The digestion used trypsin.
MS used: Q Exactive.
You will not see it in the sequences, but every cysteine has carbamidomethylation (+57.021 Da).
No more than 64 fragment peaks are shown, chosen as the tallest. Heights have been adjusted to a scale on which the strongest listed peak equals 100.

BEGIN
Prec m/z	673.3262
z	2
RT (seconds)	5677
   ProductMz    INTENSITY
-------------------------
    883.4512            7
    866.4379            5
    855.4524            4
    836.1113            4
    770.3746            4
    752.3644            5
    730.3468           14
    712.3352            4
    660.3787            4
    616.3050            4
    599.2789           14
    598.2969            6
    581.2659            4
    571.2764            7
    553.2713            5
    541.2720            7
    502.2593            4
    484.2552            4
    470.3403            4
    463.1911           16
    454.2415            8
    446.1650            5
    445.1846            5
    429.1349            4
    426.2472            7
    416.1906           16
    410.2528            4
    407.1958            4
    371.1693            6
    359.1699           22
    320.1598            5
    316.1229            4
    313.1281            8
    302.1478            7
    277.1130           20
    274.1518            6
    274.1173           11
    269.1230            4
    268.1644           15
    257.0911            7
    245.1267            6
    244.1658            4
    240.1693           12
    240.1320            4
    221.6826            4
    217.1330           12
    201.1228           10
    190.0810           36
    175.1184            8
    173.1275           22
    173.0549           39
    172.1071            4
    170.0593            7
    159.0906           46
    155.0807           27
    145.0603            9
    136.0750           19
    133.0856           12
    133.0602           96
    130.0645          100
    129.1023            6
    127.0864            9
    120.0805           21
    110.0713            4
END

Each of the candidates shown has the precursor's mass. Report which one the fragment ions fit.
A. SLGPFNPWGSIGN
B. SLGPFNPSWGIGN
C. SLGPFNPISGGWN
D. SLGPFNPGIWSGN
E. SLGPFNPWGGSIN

Option D: SLGPFNPGIWSGN. Matched ions (b and y): 6 for A, 6 for B, 5 for C, 10 for D and 5 for E.

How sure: firm, 99%
Peak assignments: imm F = 120.0805 | GP-CO internal = 127.0864 | y(1) = 133.0602 | SG internal = 145.0603 | GP internal = 155.0807 | imm W = 159.0906 | y(2)-NH3 = 173.0549 | a(2) = 173.1275 | y(2) = 190.0810 | b(2) = 201.1228 | PF-CO internal = 217.1330 | b(3)-H2O = 240.1320 | PF internal = 245.1267 | LGP internal = 268.1644 | NPG internal = 269.1230 | WS internal = 274.1173 | y(3) = 277.1130 | GPF internal = 302.1478 | PFN internal = 359.1699 | GPFN internal = 416.1906 | y(4)-H2O = 445.1846 | y(4)-NH3 = 446.1650 | PGIW internal = 454.2415 | y(4) = 463.1911 | b(5)-H2O = 484.2552 | b(5) = 502.2593 | PGIWS internal = 541.2720 | b(6)-H2O = 598.2969 | b(6)-NH3 = 599.2789 | b(6) = 616.3050 | y(7)-H2O = 712.3352 | y(7) = 730.3468 | b(8)-H2O = 752.3644 | b(8) = 770.3746 | b(9)-NH3 = 866.4379 | b(9) = 883.4512